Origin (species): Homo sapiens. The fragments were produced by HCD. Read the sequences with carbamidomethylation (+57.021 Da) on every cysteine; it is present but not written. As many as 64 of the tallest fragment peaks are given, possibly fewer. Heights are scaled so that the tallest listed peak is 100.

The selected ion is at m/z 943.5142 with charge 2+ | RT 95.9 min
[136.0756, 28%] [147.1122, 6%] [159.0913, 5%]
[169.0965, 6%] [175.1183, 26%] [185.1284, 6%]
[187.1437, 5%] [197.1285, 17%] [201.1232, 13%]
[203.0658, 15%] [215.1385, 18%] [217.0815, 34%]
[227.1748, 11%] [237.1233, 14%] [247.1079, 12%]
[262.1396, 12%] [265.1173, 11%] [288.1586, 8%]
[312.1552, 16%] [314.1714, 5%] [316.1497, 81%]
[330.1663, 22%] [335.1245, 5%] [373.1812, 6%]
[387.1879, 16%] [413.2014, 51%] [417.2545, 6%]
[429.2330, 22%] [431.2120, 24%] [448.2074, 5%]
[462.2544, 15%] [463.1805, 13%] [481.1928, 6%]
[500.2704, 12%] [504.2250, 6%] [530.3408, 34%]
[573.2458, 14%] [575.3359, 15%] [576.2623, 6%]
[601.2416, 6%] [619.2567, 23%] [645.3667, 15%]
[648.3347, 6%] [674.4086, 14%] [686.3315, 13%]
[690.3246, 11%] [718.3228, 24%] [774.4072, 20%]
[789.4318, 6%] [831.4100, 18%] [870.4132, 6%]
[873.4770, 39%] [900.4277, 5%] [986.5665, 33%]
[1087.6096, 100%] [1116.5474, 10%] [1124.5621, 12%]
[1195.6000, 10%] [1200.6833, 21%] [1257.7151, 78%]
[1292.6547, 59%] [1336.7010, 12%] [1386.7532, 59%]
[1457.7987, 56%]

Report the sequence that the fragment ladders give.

A precursor at m/z 943.5142 with charge 2+ means a neutral mass of 1885.014 Da.

With water plus a proton (19.018) as the starting point, the y ladder from the C-terminus reads:
y1 175.1183: +156.1005 = R
y3 417.2545: +242.1362 = maybe E + L/I, or K + N; order not shown
y4 530.3408: +113.0863 = L/I
y5 645.3667: +115.0259 = D
y6 774.4072: +129.0405 = E
y7 873.4770: +99.0698 = V
y8 986.5665: +113.0895 = L/I
y9 1087.6096: +101.0431 = T
y10 1200.6833: +113.0737 = L/I
y11 1257.7151: +57.0318 = G
y12 1386.7532: +129.0381 = E
y13 1457.7987: +71.0455 = A
Last y ion to whole peptide (MH+): 428.22 = a gap (residues unknown)

b ions: N-terminus first, starting mass one proton (1.007):
b2 203.0658: +202.0585 = maybe A + M, or D + S; order not shown
b3 316.1497: +113.0839 = L/I
b4 429.2330: +113.0833 = L/I
b5 500.2704: +71.0374 = A
b(n) 686.3315: +186.0611 = maybe W, or A + D, or E + G; order not shown

The steps fix [202.0585 Da]LLAEGLTLVEDL[242.1362 Da]R, where a mass stands for residues that they leave open. I and L are not distinguished.

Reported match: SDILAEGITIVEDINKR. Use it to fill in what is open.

SD accounts for the 202.0585 gap (calc. 202.059).
NK accounts for the 242.1362 gap (calc. 242.138).
Whole peptide: calculated 1885.016 Da, measured 1885.014.

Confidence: 0.99
Identified fragments:
- 1087.6096: y9
- 316.1497: b3
- 1257.7151: y11
- 1386.7532: y12
- 1457.7987: y13
- 873.4770: y7
- 530.3408: y4
- 986.5665: y8
- 175.1183: y1
- 429.2330: b4
- 1200.6833: y10
- 774.4072: y6
- 215.1385: int(IT)
- 197.1285: int(IT-H2O)
- 203.0658: b2
- 645.3667: y5
- 686.3315: b7
- 500.2704: b5
- 227.1748: int(IL)
- 288.1586: a3
- 185.1284: int(LA)
- 417.2545: y3
- 314.1714: int(LAE)
- 187.1437: int(IT-CO)